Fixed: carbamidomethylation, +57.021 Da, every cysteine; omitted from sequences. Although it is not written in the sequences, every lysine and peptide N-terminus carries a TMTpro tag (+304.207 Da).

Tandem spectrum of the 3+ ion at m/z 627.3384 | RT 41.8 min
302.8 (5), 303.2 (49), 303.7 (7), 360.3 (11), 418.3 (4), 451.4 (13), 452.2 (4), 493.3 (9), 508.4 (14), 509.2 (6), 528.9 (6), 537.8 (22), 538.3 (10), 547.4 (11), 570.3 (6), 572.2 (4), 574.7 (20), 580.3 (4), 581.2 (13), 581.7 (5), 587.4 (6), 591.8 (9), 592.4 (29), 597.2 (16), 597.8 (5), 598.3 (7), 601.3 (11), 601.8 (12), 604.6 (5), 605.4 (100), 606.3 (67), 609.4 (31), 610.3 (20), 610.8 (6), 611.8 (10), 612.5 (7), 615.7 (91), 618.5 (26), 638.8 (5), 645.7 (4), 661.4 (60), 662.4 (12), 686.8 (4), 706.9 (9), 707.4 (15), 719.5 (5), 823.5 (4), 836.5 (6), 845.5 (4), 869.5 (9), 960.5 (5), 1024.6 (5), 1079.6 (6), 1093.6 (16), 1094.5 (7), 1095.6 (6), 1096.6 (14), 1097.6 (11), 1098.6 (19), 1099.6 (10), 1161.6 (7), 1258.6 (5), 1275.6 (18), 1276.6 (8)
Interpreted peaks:
y3(2+) 303.2
y4(2+) 360.3
y1 451.4
y1 13C 452.2
b2 493.3
y2 508.4
b9-H2O(2+) 528.9
b9(2+) 537.8
b10(2+) 581.2
y3-H2O 587.4
y3 605.4
b4 661.4
b4 13C 662.4
b12(2+) 686.8
y4 719.5
b7 960.5
b10 1161.6
b11 1275.6
b11 13C 1276.6
Top candidate: STPAPSDGGSNPGK (confidence 99%)
Modifications: only the fixed ones; Calculated mass: 1878.9933 Da; Share of listed intensity explained: 38%; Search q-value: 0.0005; Order not fixed by the main ion series: S1-T2, P3-A4, P5-D7

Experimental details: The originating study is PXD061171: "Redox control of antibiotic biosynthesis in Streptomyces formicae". The specimen is from Streptomyces formicae. Conditions of this sample: material: whole-cell biomass; medium: SFM agar; time: 5 days growth. The proteins had been digested by trypsin. Precursors were fragmented using CID; instrument: Orbitrap Eclipse. MS2 resolution: low (0.5 m/z tolerance).